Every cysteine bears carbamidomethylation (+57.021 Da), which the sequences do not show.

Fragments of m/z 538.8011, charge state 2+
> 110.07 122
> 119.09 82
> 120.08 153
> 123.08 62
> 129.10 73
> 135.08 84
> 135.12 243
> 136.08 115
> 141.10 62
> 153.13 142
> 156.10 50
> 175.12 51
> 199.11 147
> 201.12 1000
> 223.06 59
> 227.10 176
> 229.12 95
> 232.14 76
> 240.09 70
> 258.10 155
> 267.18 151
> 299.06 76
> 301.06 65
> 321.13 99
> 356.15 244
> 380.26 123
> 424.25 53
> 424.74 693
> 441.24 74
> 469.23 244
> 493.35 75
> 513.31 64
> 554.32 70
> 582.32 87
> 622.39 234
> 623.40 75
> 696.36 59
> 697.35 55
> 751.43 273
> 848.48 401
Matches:
1. DIPEEILNK(+6.02)	almost certain
Modifications: a heavy SILAC label on K9
Theoretical neutral mass: 1075.5857 Da
Mass error: +1.8 ppm
Cleavages seen: 7 of 8
Species: Mus musculus
Peak identities: 201.12 = a(2); 424.74 = y(7)^2; 848.48 = y(7); 751.43 = y(6); 356.15 = int PEE; 469.23 = int IPEE; 135.12 = y(1)-H2O; 622.39 = y(5); 227.10 = int PE; 267.18 = y(2); 199.11 = int PE-CO; 153.13 = y(1); 380.26 = y(3); 229.12 = b(2); 582.32 = int PEEIL; 493.35 = y(4); 696.36 = int PEEILN

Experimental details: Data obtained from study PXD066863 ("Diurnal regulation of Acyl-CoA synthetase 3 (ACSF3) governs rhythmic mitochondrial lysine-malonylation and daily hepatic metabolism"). organism=Mus musculus. Sample details: material: liver; genotype: Acsf3 knockdown (sh-Acsf3); time: 21 hour; extract: anti-malonyl-lysine antibody enrichment; spike-in: heavy SILAC liver reference mix. The digestion used trypsin. The measurements used Orbitrap Exploris 480 as the mass spectrometer and HCD for fragmentation.